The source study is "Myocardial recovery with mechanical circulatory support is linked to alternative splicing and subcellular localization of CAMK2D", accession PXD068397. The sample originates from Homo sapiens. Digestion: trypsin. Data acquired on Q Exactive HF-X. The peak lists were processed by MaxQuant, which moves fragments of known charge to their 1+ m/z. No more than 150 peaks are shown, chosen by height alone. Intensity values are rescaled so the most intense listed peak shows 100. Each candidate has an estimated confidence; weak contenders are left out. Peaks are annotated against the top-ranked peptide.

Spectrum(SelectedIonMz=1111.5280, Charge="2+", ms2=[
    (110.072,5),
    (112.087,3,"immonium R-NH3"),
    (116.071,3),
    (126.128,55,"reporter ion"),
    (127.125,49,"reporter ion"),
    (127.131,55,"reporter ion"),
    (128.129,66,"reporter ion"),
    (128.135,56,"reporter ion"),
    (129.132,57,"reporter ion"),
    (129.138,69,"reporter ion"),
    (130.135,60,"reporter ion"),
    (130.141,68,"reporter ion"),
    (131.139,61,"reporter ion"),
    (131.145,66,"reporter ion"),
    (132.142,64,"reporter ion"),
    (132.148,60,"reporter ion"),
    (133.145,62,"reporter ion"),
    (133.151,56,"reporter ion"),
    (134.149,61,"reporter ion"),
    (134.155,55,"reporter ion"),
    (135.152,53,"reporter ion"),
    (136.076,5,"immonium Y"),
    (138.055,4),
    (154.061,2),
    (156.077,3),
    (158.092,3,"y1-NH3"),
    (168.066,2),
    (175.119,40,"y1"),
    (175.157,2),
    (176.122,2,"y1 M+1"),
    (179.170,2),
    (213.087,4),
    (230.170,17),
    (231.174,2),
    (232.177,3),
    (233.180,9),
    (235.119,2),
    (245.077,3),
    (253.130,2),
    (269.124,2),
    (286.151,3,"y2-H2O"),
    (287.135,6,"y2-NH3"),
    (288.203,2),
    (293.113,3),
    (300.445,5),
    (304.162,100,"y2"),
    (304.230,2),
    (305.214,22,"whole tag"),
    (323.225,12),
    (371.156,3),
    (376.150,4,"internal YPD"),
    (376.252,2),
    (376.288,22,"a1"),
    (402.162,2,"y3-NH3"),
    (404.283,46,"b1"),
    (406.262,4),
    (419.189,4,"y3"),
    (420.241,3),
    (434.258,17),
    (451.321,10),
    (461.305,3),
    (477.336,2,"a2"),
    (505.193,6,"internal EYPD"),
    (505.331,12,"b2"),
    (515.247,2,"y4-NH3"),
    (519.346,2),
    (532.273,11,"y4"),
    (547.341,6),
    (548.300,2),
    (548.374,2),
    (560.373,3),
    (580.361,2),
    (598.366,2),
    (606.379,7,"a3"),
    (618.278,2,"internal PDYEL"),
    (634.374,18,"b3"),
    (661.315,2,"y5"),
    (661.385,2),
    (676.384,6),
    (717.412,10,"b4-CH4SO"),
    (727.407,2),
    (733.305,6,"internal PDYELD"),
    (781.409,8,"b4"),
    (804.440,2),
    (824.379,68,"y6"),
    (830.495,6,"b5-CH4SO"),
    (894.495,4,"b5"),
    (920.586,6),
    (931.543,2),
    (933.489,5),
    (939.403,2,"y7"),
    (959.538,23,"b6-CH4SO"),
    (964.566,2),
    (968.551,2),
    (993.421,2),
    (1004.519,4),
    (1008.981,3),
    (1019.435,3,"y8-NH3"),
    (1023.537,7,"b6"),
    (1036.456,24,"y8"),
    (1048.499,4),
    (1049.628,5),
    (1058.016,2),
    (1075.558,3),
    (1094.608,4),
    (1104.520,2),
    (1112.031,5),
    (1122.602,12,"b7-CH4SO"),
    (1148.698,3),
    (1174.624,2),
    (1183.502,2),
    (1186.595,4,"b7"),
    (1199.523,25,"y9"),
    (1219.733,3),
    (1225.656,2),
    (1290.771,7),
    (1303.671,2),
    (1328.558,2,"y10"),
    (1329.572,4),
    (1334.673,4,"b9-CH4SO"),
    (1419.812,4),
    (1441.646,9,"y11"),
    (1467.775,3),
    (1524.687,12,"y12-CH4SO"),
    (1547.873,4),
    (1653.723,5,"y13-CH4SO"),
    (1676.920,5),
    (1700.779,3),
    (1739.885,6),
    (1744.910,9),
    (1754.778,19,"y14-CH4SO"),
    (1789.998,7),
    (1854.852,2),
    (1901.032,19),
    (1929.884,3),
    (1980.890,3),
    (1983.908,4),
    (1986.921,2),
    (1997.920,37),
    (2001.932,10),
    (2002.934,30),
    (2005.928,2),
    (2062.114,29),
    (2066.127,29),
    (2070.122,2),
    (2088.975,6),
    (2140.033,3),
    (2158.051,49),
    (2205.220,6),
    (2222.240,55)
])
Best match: [TMTpro]-VTEM[Oxidation]LEYPDYELDER - 0.99
Modifications: a TMTpro tag on the N-terminus and oxidation on M4; Mass error: -0.3 ppm; Bond coverage: 14 of 14; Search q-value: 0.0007; From protein: Titin (TTN, Q8WZ42); Position in protein: 31054-31068; Taxon: Homo sapiens; Measured neutral mass: 2221.041 Da; Residues the ladder does not order: none